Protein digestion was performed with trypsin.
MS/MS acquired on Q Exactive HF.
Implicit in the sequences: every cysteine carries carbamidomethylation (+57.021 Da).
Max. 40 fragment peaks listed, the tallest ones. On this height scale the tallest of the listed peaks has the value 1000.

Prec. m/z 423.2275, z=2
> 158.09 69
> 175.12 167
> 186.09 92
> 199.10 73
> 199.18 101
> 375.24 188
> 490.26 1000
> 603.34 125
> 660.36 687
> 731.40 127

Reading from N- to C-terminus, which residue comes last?
Arginine, R.

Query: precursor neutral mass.
Computed: 844.440 Da. Method: (m/z − 1.00728) × 2.

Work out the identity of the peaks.
ion	m/z
y1	175.12
y3	375.24
y4	490.26
y5	603.34
y6	660.36
y7	731.40
b3	186.09
a3	158.09

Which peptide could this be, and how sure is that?
GGAGIDSLR
Posterior probability: 99%
Other contenders: nothing close